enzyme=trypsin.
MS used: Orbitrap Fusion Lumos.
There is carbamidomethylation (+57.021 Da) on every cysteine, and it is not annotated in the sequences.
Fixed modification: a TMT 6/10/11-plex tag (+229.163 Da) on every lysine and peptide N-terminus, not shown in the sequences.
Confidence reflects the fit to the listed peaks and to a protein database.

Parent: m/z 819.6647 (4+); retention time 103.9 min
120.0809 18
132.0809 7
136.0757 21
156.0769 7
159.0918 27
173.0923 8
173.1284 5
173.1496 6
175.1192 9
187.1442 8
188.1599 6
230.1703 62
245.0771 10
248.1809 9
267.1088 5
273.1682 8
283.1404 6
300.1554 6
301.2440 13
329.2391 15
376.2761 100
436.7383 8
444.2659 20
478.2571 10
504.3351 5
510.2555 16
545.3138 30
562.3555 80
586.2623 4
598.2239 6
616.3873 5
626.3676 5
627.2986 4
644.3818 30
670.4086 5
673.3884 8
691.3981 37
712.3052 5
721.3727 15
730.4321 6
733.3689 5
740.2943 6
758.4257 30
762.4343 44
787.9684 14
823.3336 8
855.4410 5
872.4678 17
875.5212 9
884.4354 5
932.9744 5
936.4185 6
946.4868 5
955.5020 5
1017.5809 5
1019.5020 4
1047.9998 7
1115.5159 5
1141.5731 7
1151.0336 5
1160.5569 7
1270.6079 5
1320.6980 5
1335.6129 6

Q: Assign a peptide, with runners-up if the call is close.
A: VDTVNNM(+15.99)ADELINSGHSDAATIAEWK 99%

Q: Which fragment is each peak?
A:
376.28	y1
562.36	y2
691.40	y3
762.43	y4
875.52	y5
1320.70	y10
329.24	b1
444.27	b2
545.31	b3
644.38	b4
758.43	b5
872.47	b6
1019.50	b7
273.17	y2-NH3 2+
673.39	y3-H2O
626.37	b4-H2O
855.44	b6-NH3
955.50	b7-CH4SO
1141.57	b9-CH4SO
1270.61	b10-CH4SO
301.24	a1
616.39	a4
730.43	a5
173.09	internal-AT
245.08	internal-DE
159.09	imm(W)
230.17	cleaved tag